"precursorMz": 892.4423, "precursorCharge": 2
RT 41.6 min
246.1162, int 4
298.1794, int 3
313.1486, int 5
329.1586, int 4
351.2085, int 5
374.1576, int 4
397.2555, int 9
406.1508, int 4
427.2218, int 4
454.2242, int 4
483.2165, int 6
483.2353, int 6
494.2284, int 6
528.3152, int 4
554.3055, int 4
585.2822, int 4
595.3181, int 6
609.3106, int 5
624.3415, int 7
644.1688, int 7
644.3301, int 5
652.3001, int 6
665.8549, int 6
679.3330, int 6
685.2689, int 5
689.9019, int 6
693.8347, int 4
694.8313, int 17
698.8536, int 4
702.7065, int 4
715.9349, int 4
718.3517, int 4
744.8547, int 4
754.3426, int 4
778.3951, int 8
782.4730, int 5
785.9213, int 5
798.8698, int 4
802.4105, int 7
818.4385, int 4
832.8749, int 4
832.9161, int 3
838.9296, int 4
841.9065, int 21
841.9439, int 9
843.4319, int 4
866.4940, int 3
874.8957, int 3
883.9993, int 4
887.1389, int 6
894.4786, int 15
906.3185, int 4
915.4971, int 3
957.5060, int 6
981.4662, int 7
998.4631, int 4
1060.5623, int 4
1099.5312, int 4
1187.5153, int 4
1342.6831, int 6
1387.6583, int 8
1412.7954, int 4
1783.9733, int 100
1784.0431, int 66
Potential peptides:
- VPVTPFYDSVSSDGSVK, 90%
Modifications: none; Mass error: +1.4 ppm; Explained intensity: 5%; Bond coverage: 4 of 16; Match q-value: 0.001; Measured neutral mass: 1782.870 Da
Labelled peaks:
246.1162, int 4 [unknown]
298.1794, int 3 [unknown]
313.1486, int 5 [unknown]
329.1586, int 4 [unknown]
351.2085, int 5 [unknown]
374.1576, int 4 [unknown]
397.2555, int 9 [unknown]
406.1508, int 4 [unknown]
427.2218, int 4 [unknown]
454.2242, int 4 [unknown]
483.2165, int 6 [unknown]
483.2353, int 6 [unknown]
494.2284, int 6 [unknown]
528.3152, int 4 [unknown]
554.3055, int 4 [unknown]
585.2822, int 4 [unknown]
595.3181, int 6 [unknown]
609.3106, int 5 [unknown]
624.3415, int 7 [unknown]
644.1688, int 7 [unknown]
644.3301, int 5 [unknown]
652.3001, int 6 [unknown]
665.8549, int 6 [unknown]
679.3330, int 6 [y7]
685.2689, int 5 [unknown]
689.9019, int 6 [unknown]
693.8347, int 4 [unknown]
694.8313, int 17 [unknown]
698.8536, int 4 [unknown]
702.7065, int 4 [unknown]
715.9349, int 4 [unknown]
718.3517, int 4 [unknown]
744.8547, int 4 [y14++]
754.3426, int 4 [unknown]
778.3951, int 8 [y8]
782.4730, int 5 [unknown]
785.9213, int 5 [unknown]
798.8698, int 4 [unknown]
802.4105, int 7 [unknown]
818.4385, int 4 [unknown]
832.8749, int 4 [unknown]
832.9161, int 3 [unknown]
838.9296, int 4 [unknown]
841.9065, int 21 [unknown]
841.9439, int 9 [unknown]
843.4319, int 4 [unknown]
866.4940, int 3 [unknown]
874.8957, int 3 [unknown]
883.9993, int 4 [unknown]
887.1389, int 6 [unknown]
894.4786, int 15 [unknown]
906.3185, int 4 [unknown]
915.4971, int 3 [unknown]
957.5060, int 6 [unknown]
981.4662, int 7 [unknown]
998.4631, int 4 [unknown]
1060.5623, int 4 [unknown]
1099.5312, int 4 [unknown]
1187.5153, int 4 [unknown]
1342.6831, int 6 [unknown]
1387.6583, int 8 [y13]
1412.7954, int 4 [unknown]
1783.9733, int 100 [unknown]
1784.0431, int 66 [unknown]

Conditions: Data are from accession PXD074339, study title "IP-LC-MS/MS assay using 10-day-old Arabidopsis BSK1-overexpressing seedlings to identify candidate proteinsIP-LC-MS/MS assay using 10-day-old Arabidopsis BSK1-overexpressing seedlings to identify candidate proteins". The sample under study is from Arabidopsis thaliana. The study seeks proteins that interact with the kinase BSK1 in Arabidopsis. Seedling proteins extracted in sucrose/Tris buffer, anti-GFP magnetic bead immunoprecipitation, DTT reduction, iodoacetamide alkylation, trypsin digestion; Easy-nLC 1200 coupled to timsTOF Pro LC-MS/MS. The sample: material: seedlings; time: 10 days; extract: anti-GFP immunoprecipitation. Protease for the digest: trypsin. MS instrument: timsTOF Pro | fragmentation: CID.